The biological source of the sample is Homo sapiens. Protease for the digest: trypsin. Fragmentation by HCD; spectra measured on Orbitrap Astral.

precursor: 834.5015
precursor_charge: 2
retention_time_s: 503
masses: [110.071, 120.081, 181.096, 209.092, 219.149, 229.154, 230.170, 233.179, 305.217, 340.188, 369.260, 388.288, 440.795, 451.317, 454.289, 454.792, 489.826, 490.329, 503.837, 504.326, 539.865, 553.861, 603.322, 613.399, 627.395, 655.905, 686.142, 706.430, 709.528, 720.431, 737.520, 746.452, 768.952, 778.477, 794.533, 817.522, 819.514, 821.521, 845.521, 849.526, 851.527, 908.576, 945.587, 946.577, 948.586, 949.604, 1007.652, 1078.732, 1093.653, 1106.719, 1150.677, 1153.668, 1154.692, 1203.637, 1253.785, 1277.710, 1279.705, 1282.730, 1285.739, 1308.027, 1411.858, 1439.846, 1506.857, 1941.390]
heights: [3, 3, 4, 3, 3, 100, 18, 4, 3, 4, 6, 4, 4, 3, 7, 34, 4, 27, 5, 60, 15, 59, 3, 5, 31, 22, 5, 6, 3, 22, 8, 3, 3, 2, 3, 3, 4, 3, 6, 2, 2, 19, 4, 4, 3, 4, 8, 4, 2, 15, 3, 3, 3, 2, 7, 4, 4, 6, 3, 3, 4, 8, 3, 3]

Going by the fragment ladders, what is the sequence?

Since the precursor at m/z 834.5015 has charge 2+, its neutral mass is 1666.988 Da.

b series, read from the N-terminus, starting from a proton (1.007):
b1 737.520: +736.513 = K(+304.21) with the terminal +304.21
b2 794.533: +57.013 = G
b3 908.576: +114.043 = N
b4 1007.652: +99.076 = V
b5 1106.719: +99.067 = V
b6 1253.785: +147.066 = F
b? 1439.846: +186.061 = a gap that could be W, or A + D, or E + G
Difference between MH+ less water and the last b ion: 210.14 = a gap that could be L/I + P

These singly charged ions give only part of the sequence: (tmtpro)-K(tmtpro)GNVVF<gap 186.061><gap 210.14>.

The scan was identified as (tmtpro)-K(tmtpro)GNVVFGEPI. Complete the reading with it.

The gap of 186.061 is GE, calculated 186.064.
The gap of 210.14 is PI, calculated 210.137.
Peptide mass: 1666.990 Da (calculated).

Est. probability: 99%
Fragment assignments: 229.154 is y2, 553.861 is b5^2+, 627.395 is b6^2+, 720.431 is b8^2+, 655.905 is b7^2+, 908.576 is b3, 1106.719 is b5, 1439.846 is b8, 737.520 is b1, 1007.652 is b4, 1253.785 is b6, 340.188 is y3-H2O, 1411.858 is a8, 709.528 is a1, 120.081 is Imm-F, 794.533 is b2, 768.952 is b9^2+